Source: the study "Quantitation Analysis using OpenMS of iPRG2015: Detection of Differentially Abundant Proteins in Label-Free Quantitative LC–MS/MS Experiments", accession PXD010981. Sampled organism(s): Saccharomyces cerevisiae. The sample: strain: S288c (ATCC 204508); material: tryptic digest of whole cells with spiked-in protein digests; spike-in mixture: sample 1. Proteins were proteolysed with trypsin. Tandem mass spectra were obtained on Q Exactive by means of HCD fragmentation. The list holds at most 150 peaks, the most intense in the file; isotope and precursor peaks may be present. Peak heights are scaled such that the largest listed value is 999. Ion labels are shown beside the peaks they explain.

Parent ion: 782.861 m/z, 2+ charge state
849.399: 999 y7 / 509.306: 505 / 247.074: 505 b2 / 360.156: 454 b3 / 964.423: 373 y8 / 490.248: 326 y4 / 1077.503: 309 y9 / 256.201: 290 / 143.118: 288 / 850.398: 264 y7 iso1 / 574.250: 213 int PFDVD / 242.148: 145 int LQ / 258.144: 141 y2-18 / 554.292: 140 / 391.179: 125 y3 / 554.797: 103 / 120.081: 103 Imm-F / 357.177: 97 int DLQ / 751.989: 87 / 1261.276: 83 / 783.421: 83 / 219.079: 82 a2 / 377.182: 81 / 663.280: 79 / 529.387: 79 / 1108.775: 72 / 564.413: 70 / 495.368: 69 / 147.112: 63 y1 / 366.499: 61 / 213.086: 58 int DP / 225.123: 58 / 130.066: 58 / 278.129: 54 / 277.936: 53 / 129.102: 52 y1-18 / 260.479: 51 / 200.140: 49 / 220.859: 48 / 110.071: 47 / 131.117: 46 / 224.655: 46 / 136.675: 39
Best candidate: MDLQLDPFDVDEK
Estimated probability: 99%
Formula: C68H105N15O25S
Matched intensity: 62%
Bonds covered: 8 of 12
Source protein: Protein DOS2 (DOS2, P54858)
Protein's organism: Saccharomyces cerevisiae
Observed mass: 1563.707 Da
Residues whose order the peaks leave open: M1-D2, P7-D9, D11-E12